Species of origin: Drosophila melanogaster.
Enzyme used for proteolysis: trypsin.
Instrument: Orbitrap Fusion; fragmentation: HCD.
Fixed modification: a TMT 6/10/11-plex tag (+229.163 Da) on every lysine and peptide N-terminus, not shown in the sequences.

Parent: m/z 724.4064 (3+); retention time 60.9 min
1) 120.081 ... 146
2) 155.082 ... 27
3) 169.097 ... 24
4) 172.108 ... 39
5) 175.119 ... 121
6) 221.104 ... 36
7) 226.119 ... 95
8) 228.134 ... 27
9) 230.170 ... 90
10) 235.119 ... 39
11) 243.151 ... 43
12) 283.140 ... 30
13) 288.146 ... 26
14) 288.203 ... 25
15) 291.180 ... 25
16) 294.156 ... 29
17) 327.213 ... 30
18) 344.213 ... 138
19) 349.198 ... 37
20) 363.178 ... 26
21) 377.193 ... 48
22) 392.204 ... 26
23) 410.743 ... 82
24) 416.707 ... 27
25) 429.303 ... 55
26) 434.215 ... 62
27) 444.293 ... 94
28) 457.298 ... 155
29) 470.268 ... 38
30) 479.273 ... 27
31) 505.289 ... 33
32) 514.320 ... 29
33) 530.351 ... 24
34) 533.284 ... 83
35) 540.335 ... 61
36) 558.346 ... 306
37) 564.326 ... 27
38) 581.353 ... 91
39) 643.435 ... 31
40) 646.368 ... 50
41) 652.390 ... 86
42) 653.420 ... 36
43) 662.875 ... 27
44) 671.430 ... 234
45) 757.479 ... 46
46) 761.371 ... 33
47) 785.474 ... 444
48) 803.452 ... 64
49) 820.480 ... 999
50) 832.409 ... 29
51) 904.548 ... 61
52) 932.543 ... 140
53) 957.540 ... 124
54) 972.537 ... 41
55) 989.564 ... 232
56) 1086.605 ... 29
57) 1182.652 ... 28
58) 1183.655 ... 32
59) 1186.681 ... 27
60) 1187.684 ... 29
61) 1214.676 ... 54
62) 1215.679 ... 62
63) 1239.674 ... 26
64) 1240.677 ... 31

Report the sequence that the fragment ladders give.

Converting the precursor at m/z 724.4064 (3+) to neutral mass gives 2170.197 Da.

Reading the y ions from the C-terminus, with water plus a proton (19.018) as the start:
y1 175.119: +156.101 = R
y2 288.203: +113.084 = L/I
y 444.293: +156.090 = a gap consistent with R, or G + V
y 581.353: +137.060 = H
y 652.390: +71.037 = A
y 820.480: +168.090 = a gap consistent with A + P
y 957.540: +137.060 = H
y 1182.652: +225.112 = a gap consistent with P + Q
y 1239.674: +57.022 = G
Interval from the last y ion to the full peptide (MH+): 931.53 = an unread stretch

b series read N-terminus first; origin at a proton (1.007):
b1 344.213: +343.206 = N with the terminal +229.16
b2 457.298: +113.085 = L/I
b3 558.346: +101.048 = T
b4 671.430: +113.084 = L/I
b5 785.474: +114.044 = N
b6 932.543: +147.069 = F
b7 989.564: +57.021 = G
b9 1214.676: +225.112 = a gap consistent with P + Q

The steps fix NLTLNFG[225.112 Da]H[168.090 Da]AH[156.090 Da]LR, where a mass stands for residues that they leave open. Any L could be I.

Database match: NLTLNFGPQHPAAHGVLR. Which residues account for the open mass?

225.112 = PQ (calculated 225.111)
168.090 = PA (calculated 168.090)
156.090 = GV (calculated 156.090)
The whole peptide comes to 2170.196 Da, against 2170.197 measured.

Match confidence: 0.99
Explained peaks: 175.119 is y_1, 288.203 is y_2, 444.293 is y_4, 581.353 is y_5, 291.180 is y_5++, 652.390 is y_6, 820.480 is y_8, 410.743 is y_8++, 957.540 is y_9, 479.273 is y_9++, 1182.652 is y_11, 1239.674 is y_12, 344.213 is b_1, 457.298 is b_2, 558.346 is b_3, 671.430 is b_4, 785.474 is b_5, 932.543 is b_6, 989.564 is b_7, 1214.676 is b_9, 564.326 is y_5-NH3, 803.452 is y_8-NH3, 540.335 is b_3-H2O, 653.420 is b_4-H2O, 972.537 is b_7-NH3, 429.303 is a_2, 530.351 is a_3, 643.435 is a_4, 757.479 is a_5, 904.548 is a_6, 1186.681 is a_9, 155.082 is int(GP), 169.097 is int(PA), 226.119 is int(PQ), 228.134 is int(LN), 235.119 is int(HP), 283.140 is int(GPQ), 294.156 is int(HGV), 363.178 is int(PQH), 377.193 is int(HPAA), 434.215 is int(QHPA), 533.284 is int(PAAHGV), 120.081 is imm. F, 230.170 is whole tag, 1183.655 is y_11 isotope, 1187.684 is a_9 isotope, 1215.679 is b_9 isotope, 1240.677 is y_12 isotope